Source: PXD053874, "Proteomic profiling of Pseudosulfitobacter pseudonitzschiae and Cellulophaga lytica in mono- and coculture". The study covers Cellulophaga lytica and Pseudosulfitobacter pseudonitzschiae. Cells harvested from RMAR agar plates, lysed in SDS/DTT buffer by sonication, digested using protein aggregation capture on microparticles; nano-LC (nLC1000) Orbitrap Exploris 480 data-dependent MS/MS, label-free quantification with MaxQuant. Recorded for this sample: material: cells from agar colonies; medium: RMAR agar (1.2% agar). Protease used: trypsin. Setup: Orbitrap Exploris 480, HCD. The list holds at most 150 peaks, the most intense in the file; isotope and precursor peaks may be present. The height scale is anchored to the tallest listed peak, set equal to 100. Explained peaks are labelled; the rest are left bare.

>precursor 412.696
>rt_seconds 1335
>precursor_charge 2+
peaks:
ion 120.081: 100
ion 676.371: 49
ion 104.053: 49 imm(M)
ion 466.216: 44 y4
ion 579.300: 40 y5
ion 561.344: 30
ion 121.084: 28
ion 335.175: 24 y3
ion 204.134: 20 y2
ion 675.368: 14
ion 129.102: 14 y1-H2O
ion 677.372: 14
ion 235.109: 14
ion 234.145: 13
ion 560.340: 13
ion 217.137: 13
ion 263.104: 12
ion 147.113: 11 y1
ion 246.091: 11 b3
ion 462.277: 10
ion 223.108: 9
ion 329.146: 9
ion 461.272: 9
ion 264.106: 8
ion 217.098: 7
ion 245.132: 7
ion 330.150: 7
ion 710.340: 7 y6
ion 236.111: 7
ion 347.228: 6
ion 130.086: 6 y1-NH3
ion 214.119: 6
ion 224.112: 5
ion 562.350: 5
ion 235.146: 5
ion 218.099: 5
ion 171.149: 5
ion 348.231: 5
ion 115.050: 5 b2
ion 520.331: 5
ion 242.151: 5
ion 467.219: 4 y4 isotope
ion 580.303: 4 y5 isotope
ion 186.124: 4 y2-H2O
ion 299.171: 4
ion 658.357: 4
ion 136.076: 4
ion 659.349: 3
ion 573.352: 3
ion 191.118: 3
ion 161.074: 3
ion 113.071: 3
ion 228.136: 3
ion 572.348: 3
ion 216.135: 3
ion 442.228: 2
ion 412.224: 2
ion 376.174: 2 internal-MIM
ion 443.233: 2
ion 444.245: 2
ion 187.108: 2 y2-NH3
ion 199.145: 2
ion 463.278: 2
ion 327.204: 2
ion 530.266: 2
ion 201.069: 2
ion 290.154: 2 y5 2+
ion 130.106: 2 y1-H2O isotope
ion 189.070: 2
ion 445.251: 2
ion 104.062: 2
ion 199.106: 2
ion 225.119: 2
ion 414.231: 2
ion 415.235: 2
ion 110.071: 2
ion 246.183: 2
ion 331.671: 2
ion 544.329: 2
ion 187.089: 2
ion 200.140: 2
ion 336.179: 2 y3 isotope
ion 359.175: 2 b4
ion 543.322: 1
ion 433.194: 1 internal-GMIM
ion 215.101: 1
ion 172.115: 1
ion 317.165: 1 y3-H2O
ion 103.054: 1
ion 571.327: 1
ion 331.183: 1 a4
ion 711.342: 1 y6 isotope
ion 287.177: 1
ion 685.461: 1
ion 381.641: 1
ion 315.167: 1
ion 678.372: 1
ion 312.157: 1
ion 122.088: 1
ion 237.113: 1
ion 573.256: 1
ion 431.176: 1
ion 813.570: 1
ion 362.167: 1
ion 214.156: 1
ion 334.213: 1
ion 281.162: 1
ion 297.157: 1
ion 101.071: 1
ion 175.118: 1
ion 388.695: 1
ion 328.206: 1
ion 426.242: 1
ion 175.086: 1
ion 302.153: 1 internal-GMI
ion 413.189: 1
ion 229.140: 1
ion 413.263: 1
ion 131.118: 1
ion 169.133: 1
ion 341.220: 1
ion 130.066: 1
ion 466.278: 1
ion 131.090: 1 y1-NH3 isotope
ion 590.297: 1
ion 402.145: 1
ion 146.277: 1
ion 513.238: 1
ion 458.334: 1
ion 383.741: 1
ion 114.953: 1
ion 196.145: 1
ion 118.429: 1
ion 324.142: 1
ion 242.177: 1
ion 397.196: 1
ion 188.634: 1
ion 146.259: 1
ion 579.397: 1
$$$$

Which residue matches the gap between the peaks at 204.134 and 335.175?
Between the peaks lies a gap of 131.041, matching methionine (M), for which the residue mass is 131.040.

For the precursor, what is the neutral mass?
823.377 Da, i.e. (m/z − 1.00728) × 2.

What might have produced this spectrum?
GGMIMMGK, confident, 99%
Apparently also in the isolation window: FDVNLSK [z=2] - y2 234.145, b2 263.104, y3 347.228, y4 461.272, y5 560.340, y6 675.368